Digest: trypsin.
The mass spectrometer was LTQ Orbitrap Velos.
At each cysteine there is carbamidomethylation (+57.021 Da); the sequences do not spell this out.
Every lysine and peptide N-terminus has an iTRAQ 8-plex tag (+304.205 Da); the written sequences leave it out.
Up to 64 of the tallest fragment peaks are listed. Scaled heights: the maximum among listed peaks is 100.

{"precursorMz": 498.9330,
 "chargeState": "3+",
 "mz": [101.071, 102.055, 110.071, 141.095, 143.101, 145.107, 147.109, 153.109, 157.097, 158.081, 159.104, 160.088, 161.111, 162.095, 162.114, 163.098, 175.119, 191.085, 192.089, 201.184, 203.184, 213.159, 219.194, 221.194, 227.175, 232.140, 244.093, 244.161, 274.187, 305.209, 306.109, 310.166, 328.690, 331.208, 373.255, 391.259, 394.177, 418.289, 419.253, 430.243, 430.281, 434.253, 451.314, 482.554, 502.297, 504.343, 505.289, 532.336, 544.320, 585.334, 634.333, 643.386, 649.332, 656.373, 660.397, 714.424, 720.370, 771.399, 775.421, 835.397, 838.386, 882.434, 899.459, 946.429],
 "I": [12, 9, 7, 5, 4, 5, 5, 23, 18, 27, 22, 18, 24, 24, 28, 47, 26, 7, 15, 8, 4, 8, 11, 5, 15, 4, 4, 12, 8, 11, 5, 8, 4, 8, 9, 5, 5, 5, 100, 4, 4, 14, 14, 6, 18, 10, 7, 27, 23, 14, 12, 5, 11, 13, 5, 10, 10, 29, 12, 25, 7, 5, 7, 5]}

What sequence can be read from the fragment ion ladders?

For precursor m/z 498.9330 and charge 3+: neutral mass 1493.777 Da.

Series: y; read from: C-terminus; start: water plus a proton (19.018):
y1 175.119: +156.101 = R
y2 274.187: +99.068 = V
y3 373.255: +99.068 = V
y4 502.297: +129.042 = maybe E
y5 649.332: +147.035 = M(+15.99)
y6 720.370: +71.038 = A
y7 835.397: +115.027 = D
Intact peptide (MH+) less the final y ion: 659.39 = an unread stretch

Start at 1.007 (a proton) and follow the b series from the N-terminus:
b1 419.253: +418.246 = N with the terminal +304.21
b2 532.336: +113.083 = L/I
b3 660.397: +128.061 = Q
b4 775.421: +115.024 = D

From these steps alone: NLQDAM[Oxidation]<gap 129.042>VVR. Mass does not tell L from I, so L stands for either.

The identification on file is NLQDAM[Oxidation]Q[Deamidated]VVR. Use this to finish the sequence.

129.042 = Q[Deamidated] (calculated 129.043)
Peptide mass: 1493.781 Da (calculated).

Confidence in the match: 0.99
Marked peaks: 101.071 (Imm-Q), 175.119 (y1+), 274.187 (y2+), 373.255 (y3+), 391.259 (a1+), 419.253 (b1+), 502.297 (y4+), 504.343 (a2+), 532.336 (b2+), 585.334 (y5-CH4SO+), 649.332 (y5+), 656.373 (y6-CH4SO+), 660.397 (b3+), 720.370 (y6+), 771.399 (y7-CH4SO+), 775.421 (b4+), 835.397 (y7+), 899.459 (y8-CH4SO+), 946.429 (y8-NH3+)